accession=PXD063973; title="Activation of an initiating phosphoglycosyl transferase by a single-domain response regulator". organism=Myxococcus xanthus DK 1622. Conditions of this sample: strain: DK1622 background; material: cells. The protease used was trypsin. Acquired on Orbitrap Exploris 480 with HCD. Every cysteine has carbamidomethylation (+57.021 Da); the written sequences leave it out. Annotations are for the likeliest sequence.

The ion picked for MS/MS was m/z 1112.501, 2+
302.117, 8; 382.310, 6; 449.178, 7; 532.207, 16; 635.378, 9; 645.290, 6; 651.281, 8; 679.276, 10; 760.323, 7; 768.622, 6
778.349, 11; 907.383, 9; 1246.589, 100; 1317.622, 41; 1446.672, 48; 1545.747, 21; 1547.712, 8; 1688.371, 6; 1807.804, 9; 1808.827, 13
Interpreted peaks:
m/z 1246.589: y10
m/z 1446.672: y12
m/z 1317.622: y11
m/z 1545.747: y13
m/z 532.207: b4
m/z 778.349: b6
m/z 679.276: b5
m/z 1807.804: y15
m/z 907.383: b7
m/z 651.281: a5
m/z 302.117: int WD
m/z 760.323: b6-18
ID: TEWDFVEAPSQMLEEWAR (probable)
Modified residues: none
Intensity explained: 82%
Backbone bonds with an ion: 6 of 17
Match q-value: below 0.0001
Source protein: Peptidase, M3 (Thimet oligopeptidase) family (MXAN_5836, Q1D050)
Location: 504-521
Stretches of unproven order: T1-W3, P9-R18